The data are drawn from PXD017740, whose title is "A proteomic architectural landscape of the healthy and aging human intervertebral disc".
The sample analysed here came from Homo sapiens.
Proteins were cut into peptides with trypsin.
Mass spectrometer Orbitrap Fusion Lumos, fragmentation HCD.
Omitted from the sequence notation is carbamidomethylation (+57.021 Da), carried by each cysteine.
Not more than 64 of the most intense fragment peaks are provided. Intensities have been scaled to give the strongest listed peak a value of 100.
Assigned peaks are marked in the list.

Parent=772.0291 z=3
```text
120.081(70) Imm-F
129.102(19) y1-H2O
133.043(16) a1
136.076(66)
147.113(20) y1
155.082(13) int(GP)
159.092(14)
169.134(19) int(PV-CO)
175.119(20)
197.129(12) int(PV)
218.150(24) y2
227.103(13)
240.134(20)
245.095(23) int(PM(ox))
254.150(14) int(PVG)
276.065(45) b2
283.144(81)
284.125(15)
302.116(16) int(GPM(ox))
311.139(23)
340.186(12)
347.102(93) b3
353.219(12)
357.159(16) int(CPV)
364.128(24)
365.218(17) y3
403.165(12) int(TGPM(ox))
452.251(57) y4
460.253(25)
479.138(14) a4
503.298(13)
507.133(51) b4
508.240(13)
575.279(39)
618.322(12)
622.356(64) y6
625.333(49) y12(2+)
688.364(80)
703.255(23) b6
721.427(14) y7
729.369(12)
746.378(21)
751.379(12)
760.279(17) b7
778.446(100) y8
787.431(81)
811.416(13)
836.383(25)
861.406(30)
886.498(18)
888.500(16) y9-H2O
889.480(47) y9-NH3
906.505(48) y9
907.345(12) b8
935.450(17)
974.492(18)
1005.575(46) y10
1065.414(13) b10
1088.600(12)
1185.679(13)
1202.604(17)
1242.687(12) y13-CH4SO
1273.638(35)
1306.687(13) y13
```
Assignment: CDACPVGFTGPM(ox)VQGVGISFAK (prob. 0.99)
PTMs: oxidation on M12 | Elemental formula: C100H156N26O31S3 | Share of listed intensity explained: 56% | Bond coverage: 17 of 21 | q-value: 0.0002 | Measured neutral mass: 2313.065 Da